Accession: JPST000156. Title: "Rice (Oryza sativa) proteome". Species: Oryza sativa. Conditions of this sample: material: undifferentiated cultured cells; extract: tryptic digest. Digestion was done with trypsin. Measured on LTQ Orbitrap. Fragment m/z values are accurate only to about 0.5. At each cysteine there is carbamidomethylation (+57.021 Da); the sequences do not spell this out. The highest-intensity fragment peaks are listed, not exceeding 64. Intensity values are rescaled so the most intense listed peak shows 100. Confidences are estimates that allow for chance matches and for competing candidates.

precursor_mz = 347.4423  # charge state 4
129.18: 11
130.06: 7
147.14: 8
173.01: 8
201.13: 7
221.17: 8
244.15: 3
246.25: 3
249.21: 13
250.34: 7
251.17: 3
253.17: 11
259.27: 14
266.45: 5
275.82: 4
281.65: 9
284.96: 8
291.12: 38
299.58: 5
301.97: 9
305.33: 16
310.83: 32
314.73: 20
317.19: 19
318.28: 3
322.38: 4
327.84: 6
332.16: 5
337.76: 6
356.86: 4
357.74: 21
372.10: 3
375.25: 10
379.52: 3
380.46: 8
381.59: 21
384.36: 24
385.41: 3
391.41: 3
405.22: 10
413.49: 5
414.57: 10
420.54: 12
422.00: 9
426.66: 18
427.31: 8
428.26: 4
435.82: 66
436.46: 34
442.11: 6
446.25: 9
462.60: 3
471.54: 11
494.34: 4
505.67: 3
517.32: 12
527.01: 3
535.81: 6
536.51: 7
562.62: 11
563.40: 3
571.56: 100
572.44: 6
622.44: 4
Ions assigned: 147.14 y1 | 246.25 y2 | 317.19 y3 | 446.25 y4 | 517.32 y5 | 259.27 y5^2+ | 327.84 y6^2+ | 384.36 y7^2+ | 380.46 y10^3+ | 249.21 b2 | 253.17 b4^2+ | 310.83 b5^2+ | 435.82 b7^2+ | 291.12 b7^3+ | 471.54 b8^2+ | 314.73 b8^3+ | 357.74 b9^3+ | 571.56 b10^2+ | 414.57 b11^3+ | 129.18 y1-H2O | 221.17 a2
Peptide call: (-17.03)-QHKKDIHAEAVK
Posterior probability: 99%
Matched intensity: 59% | Residues the ladder does not order: Q1-H2